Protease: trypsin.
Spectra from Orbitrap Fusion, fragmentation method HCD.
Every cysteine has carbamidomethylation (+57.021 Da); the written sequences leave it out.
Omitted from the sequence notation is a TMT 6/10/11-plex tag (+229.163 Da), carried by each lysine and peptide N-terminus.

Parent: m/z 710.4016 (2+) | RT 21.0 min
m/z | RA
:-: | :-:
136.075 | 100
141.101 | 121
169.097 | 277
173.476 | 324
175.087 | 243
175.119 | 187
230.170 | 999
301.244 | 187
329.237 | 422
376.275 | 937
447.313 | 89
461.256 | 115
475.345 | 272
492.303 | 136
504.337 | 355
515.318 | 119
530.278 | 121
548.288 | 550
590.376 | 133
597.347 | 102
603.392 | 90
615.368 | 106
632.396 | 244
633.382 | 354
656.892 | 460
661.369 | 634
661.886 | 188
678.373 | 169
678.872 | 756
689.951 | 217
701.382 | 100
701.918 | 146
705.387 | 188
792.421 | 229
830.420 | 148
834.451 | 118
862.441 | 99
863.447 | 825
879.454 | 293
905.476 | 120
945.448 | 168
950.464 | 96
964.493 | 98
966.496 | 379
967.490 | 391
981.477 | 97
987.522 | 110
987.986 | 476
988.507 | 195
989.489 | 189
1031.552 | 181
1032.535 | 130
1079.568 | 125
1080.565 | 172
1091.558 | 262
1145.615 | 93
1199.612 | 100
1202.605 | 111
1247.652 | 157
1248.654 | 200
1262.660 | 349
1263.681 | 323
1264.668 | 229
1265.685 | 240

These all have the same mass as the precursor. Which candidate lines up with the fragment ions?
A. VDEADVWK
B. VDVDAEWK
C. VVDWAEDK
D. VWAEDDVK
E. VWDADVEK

D. How many b and y ions match? 3 for A, 3 for B, 3 for C, 11 for D and 6 for E.

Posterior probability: 99%
Ion assignments: intact tag = 230.170, a1 = 301.244, b1 = 329.237, y1 = 376.275, y2 = 475.345, b2 = 515.318, y3 = 590.376, prec-H2O++ = 701.382, y4 = 705.387, b5 = 830.420, y5 = 834.451, y6 = 905.476, b6 = 945.448, y7 = 1091.558